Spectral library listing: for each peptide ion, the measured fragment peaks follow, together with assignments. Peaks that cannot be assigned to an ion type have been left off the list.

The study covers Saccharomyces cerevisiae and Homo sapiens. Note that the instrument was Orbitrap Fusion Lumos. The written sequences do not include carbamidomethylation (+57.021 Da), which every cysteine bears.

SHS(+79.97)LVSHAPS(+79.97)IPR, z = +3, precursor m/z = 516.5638
[175.118,4%] (y1)
[197.103,10%] (a2)
[209.103,5%] (int HA)
[225.098,46%] (b2)
[272.171,13%] (y2)
[276.169,4%] (y5-H3PO4^2)
[294.120,5%] (b3-H3PO4)
[325.157,18%] (y5^2)
[365.684,7%] (b7-H3PO4^2)
[405.668,5%] (b7-H2O^2)
[407.204,7%] (b4-H3PO4)
[414.673,31%] (b7^2)
[423.732,7%] (y8-H3PO4^2)
[450.191,10%] (b8^2)
[454.275,8%] (y4-H3PO4)
[483.904,61%] (precursor-H3PO4^3)
[551.330,100%] (y5-H3PO4)
[593.304,6%] (b6-H3PO4)
[604.249,7%] (b5)
[613.302,5%] (y11-H3PO4^2)
[613.809,7%] (y11-H3PO4^2+i)
[622.366,24%] (y6-H3PO4)
[673.269,14%] (b6-H2O)
ID confidence: 98%

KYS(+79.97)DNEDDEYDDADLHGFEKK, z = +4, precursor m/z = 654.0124
[227.065,5%] (int ED-H2O)
[231.060,14%] (int DD)
[245.076,15%] (int ED)
[275.207,12%] (y2)
[279.097,5%] (int YD)
[292.165,34%] (b2)
[302.097,5%] (int DDA)
[342.093,4%] (int EDD-H2O)
[360.103,5%] (int EDD)
[417.125,8%] (int DDAD)
[476.213,4%] (b4-H3PO4)
[522.777,15%] (y9^2)
[580.291,30%] (y10^2)
[590.259,10%] (b5-H3PO4)
[608.340,21%] (y5)
[628.798,7%] (y11-H2O^2)
[629.298,11%] (y11-H2O^2+i)
[637.803,100%] (y11^2)
[688.231,13%] (b5)
[710.325,8%] (y12-H2O^2)
[719.333,76%] (y12^2)
[745.396,25%] (y6)
[774.849,13%] (y13-H2O^2)
[783.854,11%] (y13^2)
[784.356,13%] (y13^2+i)
[817.278,17%] (b6)
[834.324,8%] (b7-H3PO4)
[841.368,18%] (y14^2)
[858.482,14%] (y7)
[898.888,5%] (y15^2)
[932.306,17%] (b7)
[949.351,12%] (b8-H3PO4)
[973.506,8%] (y8)
[1029.319,4%] (b8-H2O)
[1044.546,6%] (y9)
[1047.327,29%] (b8)
[1078.393,18%] (b9-H3PO4)
[1159.571,9%] (y10)
[1176.370,23%] (b9)
[1274.605,6%] (y11)
ID confidence: 99%

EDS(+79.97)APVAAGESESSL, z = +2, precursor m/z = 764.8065
[132.102,22%] (y1)
[169.133,39%] (int PV-CO)
[175.071,27%] (int SS)
[187.071,14%] (int GE)
[197.128,10%] (int PV)
[217.081,29%] (a2)
[219.133,69%] (y2)
[256.092,14%] (int GES-H2O)
[258.108,10%] (int AGE)
[268.165,26%] (int APV)
[274.103,11%] (int GES)
[286.103,21%] (int SES-H2O)
[304.113,18%] (int SES)
[306.165,27%] (y3)
[314.098,24%] (b3-H3PO4)
[339.202,14%] (int APVA)
[385.135,74%] (b4-H3PO4)
[403.145,13%] (int GESE)
[482.187,16%] (b5-H3PO4)
[522.240,18%] (y5)
[525.266,20%] (int PVAAGE)
[581.256,40%] (b6-H3PO4)
[652.292,71%] (b7-H3PO4)
[661.221,14%] (b6-H2O)
[679.231,14%] (b6)
[690.292,10%] (y7-H2O)
[708.303,26%] (y7)
[723.328,100%] (b8-H3PO4)
[732.258,10%] (b7-H2O)
[779.339,33%] (y8)
[850.376,30%] (y9)
[909.393,25%] (b10-H3PO4)
[1046.497,35%] (y11)
ID confidence: 99%

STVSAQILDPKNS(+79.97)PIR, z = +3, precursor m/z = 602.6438
[161.092,41%] (a2)
[175.119,39%] (y1)
[189.087,64%] (b2)
[270.145,67%] (b3-H2O)
[287.134,38%] (int SAQ)
[385.255,53%] (y3)
[400.220,35%] (int SAQI)
[446.225,69%] (b5)
[672.338,37%] (y11-NH3^2)
[793.467,67%] (y7-H3PO4)
[891.445,100%] (y7)
[1006.471,34%] (y8)
[1119.556,51%] (y9)
ID confidence: 99%

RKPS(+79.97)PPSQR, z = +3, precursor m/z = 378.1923
[112.087,4%] (immonium R-NH3)
[157.108,5%] (y1-H2O)
[175.119,9%] (y1)
[226.143,12%] (b4-H3PO4^2)
[268.176,4%] (b2-NH3)
[274.669,38%] (b5-H3PO4^2)
[285.203,12%] (b2)
[292.661,12%] (y5^2)
[323.196,4%] (b6-H3PO4^2)
[345.534,28%] (precursor-H3PO4^3)
[382.258,6%] (b3)
[390.210,19%] (y3)
[451.278,43%] (b4-H3PO4)
[469.250,5%] (y4-H2O)
[470.234,7%] (y4-NH3)
[487.262,100%] (y4)
[584.316,11%] (y5)
[653.335,7%] (y6-H3PO4)
ID confidence: 99%